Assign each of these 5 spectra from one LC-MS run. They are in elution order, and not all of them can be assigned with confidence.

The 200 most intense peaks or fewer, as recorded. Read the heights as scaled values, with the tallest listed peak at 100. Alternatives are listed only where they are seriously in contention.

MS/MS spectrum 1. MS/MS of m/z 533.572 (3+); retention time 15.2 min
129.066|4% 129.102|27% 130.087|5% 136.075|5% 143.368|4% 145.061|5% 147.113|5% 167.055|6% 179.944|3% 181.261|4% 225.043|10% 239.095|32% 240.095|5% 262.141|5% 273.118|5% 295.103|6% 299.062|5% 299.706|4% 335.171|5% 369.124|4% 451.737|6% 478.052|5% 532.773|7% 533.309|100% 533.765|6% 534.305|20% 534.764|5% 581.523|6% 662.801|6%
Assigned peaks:
147.11	y(1) +K
262.14	y(2) +D
662.80	y(11)^2
145.06	b(2) +SG
273.12	b(3) +Q
129.10	y(1)-H2O
130.09	y(1)-NH3
Rank 1: SGQC[+57.0215]TPTSIKC[+57.0215]DDK selected as M+2 [80%]

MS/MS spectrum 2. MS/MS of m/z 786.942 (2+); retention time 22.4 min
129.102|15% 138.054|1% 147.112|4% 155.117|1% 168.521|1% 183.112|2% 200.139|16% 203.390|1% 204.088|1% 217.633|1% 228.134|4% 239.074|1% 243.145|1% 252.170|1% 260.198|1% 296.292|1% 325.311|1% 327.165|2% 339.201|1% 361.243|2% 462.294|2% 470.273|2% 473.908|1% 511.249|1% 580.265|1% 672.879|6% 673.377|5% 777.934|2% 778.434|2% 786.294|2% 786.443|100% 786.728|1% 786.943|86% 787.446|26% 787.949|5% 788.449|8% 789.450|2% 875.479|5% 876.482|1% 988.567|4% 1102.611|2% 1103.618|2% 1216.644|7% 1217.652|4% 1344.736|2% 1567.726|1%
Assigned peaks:
147.11	y(1) +K
260.20	y(2) +L
361.24	y(3) +T
462.29	y(4) +T
875.48	y(8)
988.57	y(9) +L
1102.61	y(10) +N
1216.64	y(11) +N
1344.74	y(12) +K
672.88	y(12)^2
228.13	b(2) +NI
470.27	b(4) +KN
129.10	y(1)-H2O
339.20	b(3)-NH3
200.14	a(2)
777.93	precursor-NH3^2
786.44	precursor^2
243.15	KN internal
327.17	PTQ internal
673.38	y(12)^2 isotope
778.43	precursor-NH3^2 isotope
786.94	precursor^2 isotope
787.45	precursor^2 2nd isotope
787.95	precursor^2 3rd isotope
876.48	y(8) isotope
1103.62	y(10) isotope
1217.65	y(11) isotope
Rank 1: NIKNNLSPTQTTLK selected as M+1 [99%]
Backbone bonds with an ion: 9 of 13
Source protein: Nuclear pore complex protein DDB_G0274915 (DDB_G0274915, Q555D2)

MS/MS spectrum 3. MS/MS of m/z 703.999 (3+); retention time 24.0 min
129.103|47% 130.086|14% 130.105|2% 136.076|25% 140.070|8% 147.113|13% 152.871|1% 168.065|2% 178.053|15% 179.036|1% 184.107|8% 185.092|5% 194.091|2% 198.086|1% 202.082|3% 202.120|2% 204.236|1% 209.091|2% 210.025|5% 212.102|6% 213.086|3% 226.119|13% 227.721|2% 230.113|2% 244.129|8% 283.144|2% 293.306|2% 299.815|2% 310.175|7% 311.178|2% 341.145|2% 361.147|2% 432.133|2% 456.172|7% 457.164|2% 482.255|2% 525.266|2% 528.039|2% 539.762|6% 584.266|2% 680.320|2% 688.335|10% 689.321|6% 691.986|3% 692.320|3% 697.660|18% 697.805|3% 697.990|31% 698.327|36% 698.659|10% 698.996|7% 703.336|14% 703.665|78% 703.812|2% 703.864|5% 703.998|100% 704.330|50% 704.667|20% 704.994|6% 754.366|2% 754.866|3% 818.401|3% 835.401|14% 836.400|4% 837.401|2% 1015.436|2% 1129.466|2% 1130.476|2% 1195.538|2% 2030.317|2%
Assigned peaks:
147.11	y(1) +K
310.18	y(2) +Y
525.27	y(4) +NT
688.34	y(5) +Y
835.40	y(6) +F
482.26	y(7)^2 +K
539.76	y(8)^2 +D
697.81	y(11)^2 +SND
754.37	y(12)^2 +I
818.40	y(13)^2 +K
230.11	b(2) +QT
129.10	y(1)-H2O
130.09	y(1)-NH3
212.10	b(2)-H2O
213.09	b(2)-NH3
341.15	b(3)-H2O
456.17	b(4)-H2O
457.16	b(4)-NH3
584.27	b(5)-H2O
1129.47	b(10)-NH3
202.12	a(2)
697.66	precursor-H2O^3
697.99	precursor-NH3^3
703.67	precursor^3
202.08	SN internal
244.13	DK internal
432.13	SNDD internal
136.08	immonium Y
130.11	y(1)-H2O isotope
311.18	y(2) isotope
698.33	precursor-NH3^3 isotope
698.66	precursor-NH3^3 2nd isotope
699.00	precursor-NH3^3 3rd isotope
704.00	precursor^3 isotope
704.33	precursor^3 2nd isotope
704.67	precursor^3 3rd isotope
754.87	y(12)^2 isotope
836.40	y(6) isotope
837.40	y(6) 2nd isotope
1130.48	b(10)-NH3 isotope
Rank 1: QTEDKISNDDKFYNTYK selected as M+1 [99%]
Backbone bonds with an ion: 11 of 16
Source protein: Uncharacterized protein DDB_G0290685 (DDB_G0290685, Q54G14)

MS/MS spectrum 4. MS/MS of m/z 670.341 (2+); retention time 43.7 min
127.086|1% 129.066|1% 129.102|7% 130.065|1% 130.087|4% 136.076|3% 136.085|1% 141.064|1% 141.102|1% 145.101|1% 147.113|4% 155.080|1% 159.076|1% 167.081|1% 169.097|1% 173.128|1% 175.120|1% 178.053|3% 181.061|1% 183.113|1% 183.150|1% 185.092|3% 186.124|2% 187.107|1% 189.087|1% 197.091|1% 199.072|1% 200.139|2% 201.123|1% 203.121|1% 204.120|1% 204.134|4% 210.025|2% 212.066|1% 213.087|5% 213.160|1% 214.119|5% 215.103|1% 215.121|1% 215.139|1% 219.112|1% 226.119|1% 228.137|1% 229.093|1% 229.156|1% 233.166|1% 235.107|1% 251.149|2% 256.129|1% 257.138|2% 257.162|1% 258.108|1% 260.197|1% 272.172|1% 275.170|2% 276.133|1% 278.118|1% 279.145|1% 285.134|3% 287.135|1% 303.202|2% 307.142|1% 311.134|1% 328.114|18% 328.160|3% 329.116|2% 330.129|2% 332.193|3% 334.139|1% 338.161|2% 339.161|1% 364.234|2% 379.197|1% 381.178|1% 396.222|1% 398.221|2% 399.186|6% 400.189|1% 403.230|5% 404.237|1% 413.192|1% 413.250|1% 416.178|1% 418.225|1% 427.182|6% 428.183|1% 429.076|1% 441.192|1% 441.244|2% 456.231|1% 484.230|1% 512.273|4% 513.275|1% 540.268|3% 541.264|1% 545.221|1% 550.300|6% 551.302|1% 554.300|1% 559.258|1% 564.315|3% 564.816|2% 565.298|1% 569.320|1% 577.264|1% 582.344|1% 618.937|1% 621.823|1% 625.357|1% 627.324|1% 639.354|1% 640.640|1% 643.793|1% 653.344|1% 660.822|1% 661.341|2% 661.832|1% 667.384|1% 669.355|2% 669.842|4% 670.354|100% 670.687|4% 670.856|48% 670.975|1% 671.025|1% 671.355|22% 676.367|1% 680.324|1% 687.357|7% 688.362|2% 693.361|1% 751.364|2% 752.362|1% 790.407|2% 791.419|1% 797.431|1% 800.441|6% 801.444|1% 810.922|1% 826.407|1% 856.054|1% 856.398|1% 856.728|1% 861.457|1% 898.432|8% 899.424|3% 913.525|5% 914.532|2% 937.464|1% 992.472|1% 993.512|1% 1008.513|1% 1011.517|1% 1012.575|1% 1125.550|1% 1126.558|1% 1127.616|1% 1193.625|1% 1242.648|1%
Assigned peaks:
147.11	y(1) +K
303.20	y(3) +GV
418.23	y(4) +D
565.30	y(5) +F
680.32	y(6) +D
751.36	y(7) +A
898.43	y(8) +F
1011.52	y(9) +I
1125.55	y(10) +N
214.12	b(2) +VN
328.16	b(3) +N
441.24	b(4) +I
129.10	y(1)-H2O
130.09	y(1)-NH3
229.16	y(2)-NH3
993.51	y(9)-H2O
197.09	b(2)-NH3
311.13	b(3)-NH3
186.12	a(2)
413.25	a(4)
669.84	precursor^2
215.12	b(2) isotope
752.36	y(7) isotope
1126.56	y(10) isotope
Rank 1: VNNIFADFDGVK selected as M+1 [95%]
Backbone bonds with an ion: 9 of 11
Source protein: Actin-related protein 2/3 complex subunit 2 (arcB, O96623)

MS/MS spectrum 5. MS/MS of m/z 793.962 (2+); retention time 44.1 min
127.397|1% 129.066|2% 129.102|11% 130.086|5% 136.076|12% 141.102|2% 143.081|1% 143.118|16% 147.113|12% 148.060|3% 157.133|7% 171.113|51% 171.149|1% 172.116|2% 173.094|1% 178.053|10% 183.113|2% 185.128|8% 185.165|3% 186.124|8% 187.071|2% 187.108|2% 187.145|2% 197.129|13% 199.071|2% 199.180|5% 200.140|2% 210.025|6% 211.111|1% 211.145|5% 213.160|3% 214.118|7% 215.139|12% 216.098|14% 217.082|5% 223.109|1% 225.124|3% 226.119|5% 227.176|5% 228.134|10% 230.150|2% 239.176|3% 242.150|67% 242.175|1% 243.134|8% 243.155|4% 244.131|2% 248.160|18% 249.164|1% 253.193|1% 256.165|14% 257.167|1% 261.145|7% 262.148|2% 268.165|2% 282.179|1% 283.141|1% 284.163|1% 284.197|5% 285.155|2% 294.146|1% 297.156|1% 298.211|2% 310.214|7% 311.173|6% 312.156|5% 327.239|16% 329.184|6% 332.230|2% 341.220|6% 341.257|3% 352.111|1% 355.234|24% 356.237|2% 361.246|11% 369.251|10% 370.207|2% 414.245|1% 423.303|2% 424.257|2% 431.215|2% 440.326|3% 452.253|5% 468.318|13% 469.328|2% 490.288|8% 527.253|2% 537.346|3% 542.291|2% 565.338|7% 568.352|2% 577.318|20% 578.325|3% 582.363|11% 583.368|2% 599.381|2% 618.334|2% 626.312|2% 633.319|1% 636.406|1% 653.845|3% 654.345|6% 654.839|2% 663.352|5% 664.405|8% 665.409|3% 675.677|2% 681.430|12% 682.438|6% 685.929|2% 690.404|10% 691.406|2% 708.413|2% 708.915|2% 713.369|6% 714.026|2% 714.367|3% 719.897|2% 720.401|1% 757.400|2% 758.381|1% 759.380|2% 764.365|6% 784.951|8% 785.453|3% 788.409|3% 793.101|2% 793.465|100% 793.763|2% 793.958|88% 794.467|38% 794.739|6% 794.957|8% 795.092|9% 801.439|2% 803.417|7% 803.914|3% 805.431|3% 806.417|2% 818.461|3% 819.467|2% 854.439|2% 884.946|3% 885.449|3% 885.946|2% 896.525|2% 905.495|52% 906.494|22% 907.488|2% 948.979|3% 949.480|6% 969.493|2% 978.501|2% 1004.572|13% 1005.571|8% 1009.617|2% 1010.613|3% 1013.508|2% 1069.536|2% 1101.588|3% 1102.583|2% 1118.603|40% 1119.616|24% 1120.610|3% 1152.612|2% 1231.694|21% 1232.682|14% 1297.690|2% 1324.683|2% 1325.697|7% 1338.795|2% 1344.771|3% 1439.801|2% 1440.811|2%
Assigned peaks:
147.11	y(1) +K
248.16	y(2) +T
361.25	y(3) +I
490.29	y(4) +E
577.32	y(5) +S
690.40	y(6) +I
818.46	y(7) +Q
905.50	y(8) +S
1004.57	y(9) +V
1118.60	y(10) +N
1231.69	y(11) +L
1344.77	y(12) +L
708.41	y(13)^2 +A
171.11	b(2) +VA
242.15	b(3) +A
355.23	b(4) +L
468.32	b(5) +L
582.36	b(6) +N
681.43	b(7) +V
896.53	b(9) +SQ
1009.62	b(10) +I
1439.80	b(14)
129.10	y(1)-H2O
130.09	y(1)-NH3
230.15	y(2)-H2O
801.44	y(7)-NH3
1101.59	y(10)-NH3
565.34	b(6)-NH3
664.41	b(7)-NH3
143.12	a(2)
327.24	a(4)
440.33	a(5)
784.95	precursor-NH3^2
793.47	precursor^2
143.08	AA internal
157.13	AL-CO internal
185.13	AL internal
186.12	NV-CO internal
187.11	VS internal
187.15	IT-CO internal
197.13	IT-H2O internal
199.07	SE-H2O internal
199.18	LL-CO internal
200.14	LN-CO internal
214.12	NV internal
215.14	IT internal
216.10	SQ internal
217.08	SE internal
225.12	EI-H2O internal
227.18	LL internal
228.13	LN internal
243.13	EI internal
256.17	AAL internal
298.21	ALL internal
311.17	SQI-H2O internal
329.18	SQI internal
341.22	LLN internal
369.25	AALL internal
431.22	SEIT internal
172.12	b(2) isotope
243.16	b(3) isotope
249.16	y(2) isotope
257.17	AAL internal isotope
356.24	b(4) isotope
578.33	y(5) isotope
583.37	b(6) isotope
665.41	b(7)-NH3 isotope
682.44	b(7) isotope
691.41	y(6) isotope
708.92	y(13)^2 isotope
785.45	precursor-NH3^2 isotope
819.47	y(7) isotope
906.49	y(8) isotope
1005.57	y(9) isotope
1010.61	b(10) isotope
1102.58	y(10)-NH3 isotope
1119.62	y(10) isotope
1120.61	y(10) 2nd isotope
1440.81	b(14) isotope
Rank 1: VAALLNVSQISEITK selected as M+1 [99%]
Backbone bonds with an ion: 13 of 14
Source protein: Electron transfer flavoprotein subunit alpha, mitochondrial (etfa, Q54FD7)

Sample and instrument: Taxonomy: Dictyostelium discoideum. Recorded for this sample: strain: AX3; genotype: wild type; treatment: immunoprecipitation with anti-O-Ser-fucose antibody; extract: anti-FOS immunoprecipitate. Protease: trypsin. Spectra were recorded on Q Exactive Plus using HCD fragmentation.